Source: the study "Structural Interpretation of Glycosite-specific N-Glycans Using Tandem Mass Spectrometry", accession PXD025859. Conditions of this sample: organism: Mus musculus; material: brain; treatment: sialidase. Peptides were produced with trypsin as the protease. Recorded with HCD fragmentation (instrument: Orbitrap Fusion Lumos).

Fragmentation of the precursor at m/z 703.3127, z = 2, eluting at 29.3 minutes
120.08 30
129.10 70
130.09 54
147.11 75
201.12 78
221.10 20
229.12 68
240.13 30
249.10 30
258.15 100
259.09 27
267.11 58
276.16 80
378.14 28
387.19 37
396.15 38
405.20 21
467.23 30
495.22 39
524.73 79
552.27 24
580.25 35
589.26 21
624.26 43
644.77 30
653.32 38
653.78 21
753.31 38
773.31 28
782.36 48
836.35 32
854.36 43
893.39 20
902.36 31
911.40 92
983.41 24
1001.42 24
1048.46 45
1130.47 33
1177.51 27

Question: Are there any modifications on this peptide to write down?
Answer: No, nothing to report.

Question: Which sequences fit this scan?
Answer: VEEHEETFEEK [very strong, 99%]

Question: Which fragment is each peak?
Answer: 120.08 imm. F | 129.10 y1-H2O | 130.09 y1-NH3 | 147.11 y1 | 201.12 a2 | 229.12 b2 | 249.10 EH-H2O internal | 258.15 y2-H2O | 259.09 EE internal | 267.11 EH internal | 276.16 y2 | 378.14 EEH-H2O internal | 387.19 y3-H2O | 396.15 EEH internal | 405.20 y3 | 467.23 a4 | 495.22 b4 | 524.73 y8 2+ | 552.27 y4 | 580.25 y9-H2O 2+ | 589.26 y9 2+ | 624.26 b5 | 644.77 y10-H2O 2+ | 653.32 y5 | 653.78 y10 2+ | 753.31 b6 | 782.36 y6 | 836.35 b7-H2O | 854.36 b7 | 893.39 y7-H2O | 911.40 y7 | 983.41 b8-H2O | 1001.42 b8 | 1048.46 y8 | 1130.47 b9 | 1177.51 y9